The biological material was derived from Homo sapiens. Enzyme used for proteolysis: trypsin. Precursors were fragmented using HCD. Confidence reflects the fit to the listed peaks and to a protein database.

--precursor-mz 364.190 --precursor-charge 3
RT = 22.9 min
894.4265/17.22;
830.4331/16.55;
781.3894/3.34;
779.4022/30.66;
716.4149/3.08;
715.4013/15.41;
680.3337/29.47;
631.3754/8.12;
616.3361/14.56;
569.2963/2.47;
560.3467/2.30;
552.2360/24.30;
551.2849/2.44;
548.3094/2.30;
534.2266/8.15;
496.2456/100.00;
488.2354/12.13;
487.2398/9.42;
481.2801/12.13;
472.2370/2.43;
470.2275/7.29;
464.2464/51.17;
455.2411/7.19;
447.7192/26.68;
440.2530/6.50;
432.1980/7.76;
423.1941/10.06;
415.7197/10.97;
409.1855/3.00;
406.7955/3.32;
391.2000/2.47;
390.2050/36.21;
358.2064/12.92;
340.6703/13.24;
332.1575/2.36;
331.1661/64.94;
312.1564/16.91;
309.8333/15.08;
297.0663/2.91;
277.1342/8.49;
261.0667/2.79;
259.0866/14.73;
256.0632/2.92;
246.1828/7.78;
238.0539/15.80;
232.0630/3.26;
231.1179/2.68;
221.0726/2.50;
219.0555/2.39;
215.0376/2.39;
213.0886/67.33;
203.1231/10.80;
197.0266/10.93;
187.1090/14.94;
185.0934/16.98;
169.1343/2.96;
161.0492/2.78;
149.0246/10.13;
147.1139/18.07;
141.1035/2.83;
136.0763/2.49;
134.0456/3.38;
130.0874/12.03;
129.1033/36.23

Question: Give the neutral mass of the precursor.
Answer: (m/z − 1.00728) × 3 = 1089.548 Da.

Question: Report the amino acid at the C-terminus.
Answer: K (lysine).

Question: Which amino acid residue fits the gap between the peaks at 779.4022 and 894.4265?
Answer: Gap: 115.0243 | Match: aspartate (D) | Residue mass: 115.0269

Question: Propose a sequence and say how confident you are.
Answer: VPDVKEM(+15.99)EK
Posterior probability: 99%

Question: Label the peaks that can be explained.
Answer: y1-H2O (129.1033), y1-NH3 (130.0874), y1 (147.1139), a2 (169.1343), b3 (312.1564), y8^3+ (331.1661), y5-NH3^2+ (332.1575), y5^2+ (340.6703), y6-CH4SO^2+ (358.2064), y6^2+ (390.2050), y7-CH4SO^2+ (415.7197), y3 (423.1941), internal-PDVK (440.2530), y7^2+ (447.7192), y8-CH4SO^2+ (464.2464), y8-H2O^2+ (487.2398), y4-CH4SO (488.2354), y8^2+ (496.2456), y4-H2O (534.2266), y4 (552.2360), internal-PDVKE (569.2963), y5-CH4SO (616.3361), y5 (680.3337), y6-CH4SO (715.4013), y6 (779.4022), y7-CH4SO (830.4331), y7 (894.4265)